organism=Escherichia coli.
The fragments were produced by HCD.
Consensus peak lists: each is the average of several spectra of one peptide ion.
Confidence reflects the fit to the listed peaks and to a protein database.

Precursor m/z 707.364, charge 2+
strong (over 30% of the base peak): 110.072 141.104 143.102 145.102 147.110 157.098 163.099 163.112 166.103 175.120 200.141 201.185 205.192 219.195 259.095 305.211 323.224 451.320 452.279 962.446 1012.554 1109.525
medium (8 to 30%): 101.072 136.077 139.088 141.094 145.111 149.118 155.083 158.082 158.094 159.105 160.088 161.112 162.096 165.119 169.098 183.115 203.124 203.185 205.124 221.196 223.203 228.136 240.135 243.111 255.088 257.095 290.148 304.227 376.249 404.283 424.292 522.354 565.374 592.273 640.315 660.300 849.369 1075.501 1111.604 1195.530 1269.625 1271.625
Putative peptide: (+304.21)-FLNQC(+57.02)SQGR - 90%
Mods: an iTRAQ 8-plex tag on the N-terminus and carbamidomethylation on C5
Chemical formula: C52[13C]7H96N19[15N]O18S
Calculated monoisotopic mass: 1412.7137 Da
From protein: Disulfide bond formation protein B (dsbB, P0A6M2)
Location: 4-12
Order taken from the database: N3-G8
Peak labels: 175.120 is y1, 452.279 is b1, 305.211 is cleaved tag, 962.446 is y8, 849.369 is y7, 158.094 is y1-NH3, 424.292 is a1, 101.072 is imm. Q, 565.374 is b2